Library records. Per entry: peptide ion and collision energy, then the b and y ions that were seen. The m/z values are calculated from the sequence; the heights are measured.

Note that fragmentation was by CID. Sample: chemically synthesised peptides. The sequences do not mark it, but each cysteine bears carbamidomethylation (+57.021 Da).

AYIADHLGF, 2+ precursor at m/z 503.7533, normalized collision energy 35
166.09 | 9 "y1"
223.11 | 5 "y2"
235.11 | 52 "b2"
237.13 | 1 "y4++"
336.16 | 3 "b6++"
336.19 | 3 "y3"
348.19 | 31 "b3"
386.70 | 25 "y7++"
419.23 | 11 "b4"
421.21 | 6 "b8++"
468.23 | 5 "y8++"
473.25 | 4 "y4"
534.26 | 1 "b5"
588.28 | 20 "y5"
659.31 | 76 "y6"
671.31 | 5 "b6"
772.40 | 100 "y7"
784.40 | 11 "b7"
841.42 | 21 "b8"
935.46 | 1 "y8"

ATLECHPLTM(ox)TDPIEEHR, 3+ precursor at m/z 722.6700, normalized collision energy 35
221.11 | 2 "y3++"
286.18 | 2 "b3"
312.18 | 21 "y2"
342.18 | 8 "y5++"
390.70 | 93 "y6++"
405.18 | 69 "b7++"
415.22 | 8 "b4"
441.22 | 32 "y3"
448.22 | 11 "y7++"
512.25 | 12 "b9++"
570.26 | 40 "y4"
572.26 | 18 "y9++"
575.25 | 13 "b5"
585.77 | 16 "b10++"
636.29 | 12 "b11++"
679.32 | 36 "y11++"
683.35 | 21 "y5"
693.81 | 50 "b12++"
712.31 | 19 "b6"
727.85 | 1 "y12++"
742.33 | 3 "b13++"
780.40 | 100 "y6"
796.38 | 16 "y13++"
798.87 | 6 "b14++"
809.36 | 2 "b7"
863.39 | 7 "b15++"
876.40 | 53 "y14++"
895.43 | 13 "y7"
922.45 | 16 "b8"
927.92 | 4 "b16++"
940.92 | 40 "y15++"
996.45 | 21 "b17++"
996.47 | 21 "y8"
997.46 | 75 "y16++"
1023.49 | 9 "b9"
1143.51 | 4 "y9"
1170.53 | 3 "b10"
1244.56 | 2 "y10"
1271.58 | 4 "b11"
1357.64 | 1 "y11"
1386.60 | 28 "b12"
1454.69 | 3 "y12"
1591.75 | 1 "y13"

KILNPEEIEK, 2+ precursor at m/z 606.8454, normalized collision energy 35
242.19 | 5 "b2"
276.16 | 5 "y2"
324.17 | 1 "y5++"
348.21 | 1 "b6++"
355.27 | 9 "b3"
372.69 | 2 "y6++"
389.24 | 13 "y3"
412.73 | 2 "b7++"
429.71 | 1 "y7++"
469.27 | 11 "b8++"
469.31 | 11 "b4"
518.28 | 10 "y4"
533.79 | 1 "b9++"
542.80 | 1 "y9++"
566.37 | 1 "b5"
647.32 | 3 "y5"
695.41 | 8 "b6"
744.38 | 81 "y6"
824.45 | 16 "b7"
858.42 | 46 "y7"
937.54 | 18 "b8"
971.50 | 100 "y8"
1066.58 | 22 "b9"
1084.59 | 48 "y9"

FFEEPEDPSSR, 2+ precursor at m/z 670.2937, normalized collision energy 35
262.15 | 1 "y2"
281.14 | 1 "y5++"
295.14 | 16 "b2"
349.18 | 1 "y3"
394.18 | 9 "y7++"
424.19 | 11 "b3"
446.24 | 25 "y4"
458.70 | 1 "y8++"
523.23 | 5 "y9++"
553.23 | 42 "b4"
561.26 | 5 "y5"
596.76 | 3 "y10++"
650.28 | 3 "b5"
690.31 | 2 "y6"
779.32 | 2 "b6"
787.36 | 100 "y7"
894.35 | 18 "b7"
916.40 | 21 "y8"
991.40 | 1 "b8"
1045.44 | 24 "y9"
1078.44 | 1 "b9"
1165.47 | 1 "b10"
1192.51 | 1 "y10"

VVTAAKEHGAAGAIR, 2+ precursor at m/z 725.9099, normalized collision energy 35
288.20 | 2 "y2"
300.19 | 5 "b3"
308.18 | 1 "y7++"
350.21 | 1 "b7++"
359.24 | 2 "y3"
371.23 | 5 "b4"
376.71 | 4 "y8++"
416.26 | 9 "y4"
441.23 | 2 "y9++"
442.27 | 12 "b5"
447.25 | 1 "b9++"
482.76 | 1 "b10++"
487.30 | 10 "y5"
505.28 | 14 "y10++"
518.28 | 1 "b11++"
540.80 | 15 "y11++"
546.79 | 1 "b12++"
558.34 | 11 "y6"
570.36 | 5 "b6"
576.32 | 24 "y12++"
582.31 | 2 "b13++"
615.36 | 53 "y7"
626.84 | 83 "y13++"
676.38 | 13 "y14++"
699.40 | 31 "b7"
752.42 | 85 "y8"
836.46 | 21 "b8"
881.46 | 100 "y9"
893.48 | 6 "b9"
964.52 | 9 "b10"
1009.55 | 45 "y10"
1035.56 | 8 "b11"
1080.59 | 23 "y11"
1092.58 | 2 "b12"
1151.63 | 7 "y12"
1163.62 | 4 "b13"
1252.68 | 10 "y13"
1276.70 | 11 "b14"
1351.74 | 1 "y14"

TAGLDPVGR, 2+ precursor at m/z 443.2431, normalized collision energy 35
173.09 | 27 "b2"
175.12 | 1 "y1"
214.63 | 1 "y4++"
230.11 | 14 "b3"
232.14 | 3 "y2"
272.15 | 1 "y5++"
331.21 | 1 "y3"
343.20 | 28 "b4"
357.20 | 8 "y7++"
392.72 | 4 "y8++"
428.26 | 53 "y4"
458.22 | 25 "b5"
543.29 | 72 "y5"
555.28 | 1 "b6"
654.35 | 2 "b7"
656.37 | 8 "y6"
711.37 | 1 "b8"
713.39 | 100 "y7"
784.43 | 1 "y8"

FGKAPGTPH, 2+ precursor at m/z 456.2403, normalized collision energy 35
156.08 | 25 "y1"
205.10 | 2 "b2"
206.10 | 1 "y4++"
251.14 | 1 "b5++"
253.13 | 36 "y2"
330.18 | 1 "b7++"
333.19 | 36 "b3"
354.18 | 28 "y3"
354.20 | 28 "y7++"
378.71 | 11 "b8++"
382.71 | 15 "y8++"
404.23 | 83 "b4"
411.20 | 10 "y4"
501.28 | 4 "b5"
508.25 | 100 "y5"
558.30 | 4 "b6"
579.29 | 42 "y6"
659.35 | 33 "b7"
707.38 | 2 "y7"
756.40 | 12 "b8"
764.40 | 3 "y8"

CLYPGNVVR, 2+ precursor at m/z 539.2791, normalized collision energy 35
175.12 | 1 "y1"
244.15 | 1 "y4++"
272.66 | 1 "y5++"
274.12 | 38 "b2"
274.19 | 38 "y2"
321.19 | 4 "y6++"
373.26 | 1 "y3"
437.19 | 77 "b3"
459.26 | 1 "y8++"
487.30 | 1 "y4"
534.24 | 1 "b4"
544.32 | 3 "y5"
591.26 | 1 "b5"
641.37 | 100 "y6"
705.30 | 1 "b6"
804.37 | 64 "b7"
804.44 | 64 "y7"
903.44 | 2 "b8"
917.52 | 1 "y8"

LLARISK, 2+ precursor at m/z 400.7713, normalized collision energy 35
147.11 | 5 "y1"
227.18 | 16 "b2"
234.14 | 4 "y2"
252.17 | 1 "y4++"
284.20 | 1 "b5++"
287.69 | 2 "y5++"
298.21 | 1 "b3"
327.72 | 1 "b6++"
344.23 | 19 "y6++"
347.23 | 2 "y3"
454.31 | 5 "b4"
503.33 | 5 "y4"
567.40 | 9 "b5"
574.37 | 100 "y5"
654.43 | 23 "b6"
687.45 | 16 "y6"

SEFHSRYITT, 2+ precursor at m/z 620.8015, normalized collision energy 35
217.08 | 3 "b2"
221.11 | 6 "y2"
327.18 | 1 "y5++"
334.20 | 2 "y3"
364.15 | 2 "b3"
370.70 | 1 "y6++"
372.67 | 3 "b6++"
439.23 | 16 "y7++"
454.21 | 34 "b7++"
497.26 | 36 "y4"
501.21 | 12 "b4"
510.75 | 59 "b8++"
512.76 | 28 "y8++"
561.27 | 100 "b9++"
577.29 | 3 "y9++"
588.24 | 4 "b5"
653.36 | 5 "y5"
740.39 | 26 "y6"
744.34 | 5 "b6"
877.45 | 12 "y7"
907.41 | 11 "b7"
1020.49 | 25 "b8"
1024.52 | 3 "y8"
1121.54 | 2 "b9"

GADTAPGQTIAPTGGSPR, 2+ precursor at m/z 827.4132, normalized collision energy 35
244.09 | 1 "b3"
272.17 | 2 "y2"
345.14 | 1 "b4"
359.20 | 1 "y3"
416.18 | 18 "b5"
416.23 | 18 "y4"
473.25 | 2 "y5"
513.23 | 1 "b6"
542.79 | 1 "y11++"
570.25 | 1 "b7"
571.30 | 1 "y12++"
574.29 | 1 "y6"
619.83 | 63 "y13++"
655.35 | 10 "y14++"
671.35 | 59 "y7"
698.31 | 6 "b8"
705.87 | 3 "y15++"
742.38 | 54 "y8"
763.38 | 2 "y16++"
799.36 | 4 "b9"
855.47 | 12 "y9"
912.44 | 19 "b10"
956.52 | 23 "y10"
983.48 | 28 "b11"
1080.53 | 1 "b12"
1084.57 | 3 "y11"
1141.60 | 3 "y12"
1181.58 | 2 "b13"
1238.60 | 100 "b14"
1238.65 | 100 "y13"
1295.62 | 1 "b15"
1309.69 | 3 "y14"
1382.65 | 5 "b16"
1410.73 | 1 "y15"